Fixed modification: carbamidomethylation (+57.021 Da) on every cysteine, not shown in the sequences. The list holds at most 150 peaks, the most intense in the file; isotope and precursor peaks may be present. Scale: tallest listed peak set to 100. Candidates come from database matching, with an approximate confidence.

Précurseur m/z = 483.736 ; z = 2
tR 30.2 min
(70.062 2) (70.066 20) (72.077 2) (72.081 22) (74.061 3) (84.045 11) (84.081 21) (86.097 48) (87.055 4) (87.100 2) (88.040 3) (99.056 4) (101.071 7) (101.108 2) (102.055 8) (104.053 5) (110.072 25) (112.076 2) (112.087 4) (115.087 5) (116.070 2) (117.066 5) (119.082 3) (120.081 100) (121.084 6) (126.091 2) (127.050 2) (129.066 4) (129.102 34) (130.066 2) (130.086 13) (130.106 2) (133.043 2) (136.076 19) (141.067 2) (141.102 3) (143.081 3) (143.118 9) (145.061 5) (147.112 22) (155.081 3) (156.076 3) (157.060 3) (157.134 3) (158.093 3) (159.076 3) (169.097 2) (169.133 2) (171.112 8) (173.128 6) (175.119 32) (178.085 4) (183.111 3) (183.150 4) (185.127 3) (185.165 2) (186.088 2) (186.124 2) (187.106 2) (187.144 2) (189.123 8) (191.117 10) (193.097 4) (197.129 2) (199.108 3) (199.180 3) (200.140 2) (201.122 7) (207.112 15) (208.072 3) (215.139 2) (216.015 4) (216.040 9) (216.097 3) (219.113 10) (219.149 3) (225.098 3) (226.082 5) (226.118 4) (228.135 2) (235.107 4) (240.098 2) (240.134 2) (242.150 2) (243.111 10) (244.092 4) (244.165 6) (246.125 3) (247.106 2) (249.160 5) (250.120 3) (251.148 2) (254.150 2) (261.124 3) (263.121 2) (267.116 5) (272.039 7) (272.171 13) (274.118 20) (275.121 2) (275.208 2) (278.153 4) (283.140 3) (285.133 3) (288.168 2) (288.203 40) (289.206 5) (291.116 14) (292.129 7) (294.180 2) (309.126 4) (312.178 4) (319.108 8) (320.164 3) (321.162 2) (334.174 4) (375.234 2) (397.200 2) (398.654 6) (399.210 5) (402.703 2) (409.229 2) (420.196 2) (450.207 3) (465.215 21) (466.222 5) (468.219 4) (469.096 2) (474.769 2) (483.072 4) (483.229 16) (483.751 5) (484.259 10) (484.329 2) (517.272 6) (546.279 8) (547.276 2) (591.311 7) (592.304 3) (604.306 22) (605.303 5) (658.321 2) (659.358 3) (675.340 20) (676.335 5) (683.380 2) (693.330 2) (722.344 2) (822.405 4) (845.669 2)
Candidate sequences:
  GSFASNDIR | confident
Formula: C40H63N13O15
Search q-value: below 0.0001
Protein match: Microsomal triglyceride transfer protein large subunit (Mttp, O08601)
Protein positions: 417-425
Precursor neutral mass: 965.457 Da
Residues whose order the peaks leave open: G1-S2, N6-D7
Fragment annotation:
immonium L/I: 86.097
immonium N: 87.055
immonium L/I 13C: 87.100
immonium D: 88.040
immonium R-NH3: 112.087
a2: 117.066
immonium F: 120.081
immonium F 13C: 121.084
b2-H2O: 127.050
b2: 145.061
y1-NH3: 158.093
y1: 175.119
b3-H2O: 274.118
b3-H2O 13C: 275.121
y2: 288.203
y2 13C: 289.206
b3: 292.129
y7-H2O++: 402.703
y4: 517.272
y5: 604.306
y6-NH3: 658.321
y6: 675.340
y7: 822.405
Likely co-fragmented peptide: ASHTAPQVLFSHR (3+), giving b2 159.076, y2 312.178, y3 399.210, b5 468.219, y4 546.279, y5 659.358, b7 693.330

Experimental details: Organism of origin: Mus musculus. Recorded for this sample: strain: C57BL/6; material: jejunum enterocytes. Protein digestion was performed with trypsin. Tandem mass spectra were obtained by HCD.